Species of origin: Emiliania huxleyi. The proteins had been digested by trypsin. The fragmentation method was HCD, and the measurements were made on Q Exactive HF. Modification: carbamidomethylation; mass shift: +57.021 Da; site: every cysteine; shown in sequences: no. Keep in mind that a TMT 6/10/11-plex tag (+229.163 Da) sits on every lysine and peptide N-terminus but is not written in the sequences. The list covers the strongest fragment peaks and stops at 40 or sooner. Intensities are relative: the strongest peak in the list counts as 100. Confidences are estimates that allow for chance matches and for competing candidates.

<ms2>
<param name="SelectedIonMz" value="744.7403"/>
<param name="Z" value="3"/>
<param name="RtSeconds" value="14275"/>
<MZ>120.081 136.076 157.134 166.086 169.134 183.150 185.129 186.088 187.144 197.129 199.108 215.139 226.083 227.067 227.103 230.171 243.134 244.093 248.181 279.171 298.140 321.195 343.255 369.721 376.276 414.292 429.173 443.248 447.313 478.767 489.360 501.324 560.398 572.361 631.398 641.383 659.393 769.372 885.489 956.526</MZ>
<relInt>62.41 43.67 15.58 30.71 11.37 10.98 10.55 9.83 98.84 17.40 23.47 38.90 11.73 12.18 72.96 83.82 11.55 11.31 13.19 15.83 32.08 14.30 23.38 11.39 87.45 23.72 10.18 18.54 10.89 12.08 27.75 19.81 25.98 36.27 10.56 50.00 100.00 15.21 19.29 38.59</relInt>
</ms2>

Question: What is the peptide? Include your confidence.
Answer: LASASPEAIIEDQNAITLF
Match confidence: 0.99
Not ruled out: none

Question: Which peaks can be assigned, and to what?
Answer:
120.08 F immonium
166.09 y1+
230.17 cleaved tag
279.17 y2+
298.14 internal-PEA
343.26 b1+
414.29 b2+
429.17 internal-DQNA
501.32 b3+
572.36 b4+
631.40 a5+
641.38 b5-H2O+
659.39 b5+
885.49 b7+
956.53 b8+

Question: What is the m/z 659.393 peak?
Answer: m/z 659.393, ion b5+, the first 5 residues (LASAS), charge 1+.

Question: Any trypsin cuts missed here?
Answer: None present.

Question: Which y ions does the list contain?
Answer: y1 and y2.